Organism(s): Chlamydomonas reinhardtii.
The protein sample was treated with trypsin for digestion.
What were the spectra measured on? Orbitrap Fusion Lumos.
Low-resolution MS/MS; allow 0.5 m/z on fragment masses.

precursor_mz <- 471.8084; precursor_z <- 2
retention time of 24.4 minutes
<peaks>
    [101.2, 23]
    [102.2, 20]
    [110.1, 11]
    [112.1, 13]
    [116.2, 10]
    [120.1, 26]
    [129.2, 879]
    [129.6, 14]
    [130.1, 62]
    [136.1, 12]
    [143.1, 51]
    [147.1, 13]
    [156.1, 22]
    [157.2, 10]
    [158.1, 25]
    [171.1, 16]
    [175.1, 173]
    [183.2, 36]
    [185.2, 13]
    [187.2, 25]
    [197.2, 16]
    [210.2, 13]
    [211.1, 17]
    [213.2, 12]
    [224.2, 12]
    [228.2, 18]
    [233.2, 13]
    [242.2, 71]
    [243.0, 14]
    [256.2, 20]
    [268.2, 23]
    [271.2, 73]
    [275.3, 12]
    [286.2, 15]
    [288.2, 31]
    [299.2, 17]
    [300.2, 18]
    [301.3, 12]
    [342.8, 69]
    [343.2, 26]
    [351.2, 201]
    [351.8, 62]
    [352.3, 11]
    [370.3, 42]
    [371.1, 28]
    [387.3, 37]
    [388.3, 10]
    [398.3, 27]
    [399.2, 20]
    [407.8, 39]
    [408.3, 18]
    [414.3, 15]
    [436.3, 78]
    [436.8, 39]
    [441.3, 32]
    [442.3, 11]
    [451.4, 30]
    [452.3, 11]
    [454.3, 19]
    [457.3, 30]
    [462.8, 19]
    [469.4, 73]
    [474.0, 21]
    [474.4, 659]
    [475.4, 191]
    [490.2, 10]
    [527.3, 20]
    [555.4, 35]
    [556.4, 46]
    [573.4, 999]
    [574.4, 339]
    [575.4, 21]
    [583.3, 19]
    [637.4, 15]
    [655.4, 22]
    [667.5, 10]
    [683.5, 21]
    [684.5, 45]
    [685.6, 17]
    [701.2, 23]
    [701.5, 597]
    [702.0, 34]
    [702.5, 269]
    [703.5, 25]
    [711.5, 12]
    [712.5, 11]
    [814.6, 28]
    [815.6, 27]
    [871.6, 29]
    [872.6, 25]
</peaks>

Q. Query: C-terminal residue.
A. R, that is, arginine.

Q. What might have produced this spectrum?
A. AGIKVSVIR
Probability correct: 99%

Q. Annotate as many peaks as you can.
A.
- y5, 573.4
- b2, 129.2
- y4, 474.4
- y6, 701.5
- y5 M+1, 574.4
- y6++, 351.2
- y4 M+1, 475.4
- y1, 175.1
- y8++, 436.3
- b5, 469.4
- y2-NH3, 271.2
- b3, 242.2
- y6-NH3, 684.5
- y7++, 407.8
- y3, 387.3
- y5-H2O, 555.4
- y2, 288.2
- b5-H2O, 451.4
- y4-NH3, 457.3
- y8, 871.6
- y7, 814.6
- y1-NH3, 158.1
- a2, 101.2
- b7, 655.4
- y6-H2O, 683.5
- y6-NH3 M+1, 685.6
- b5-H2O M+1, 452.3
- y3 M+1, 388.3

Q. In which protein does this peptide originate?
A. Small ribosomal subunit protein uS11c (rps11, Q7YKX3), residues 104 to 112.

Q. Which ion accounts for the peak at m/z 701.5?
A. The signal at m/z 701.5 corresponds to y6, namely the last 6 residues (KVSVIR), charge 1+.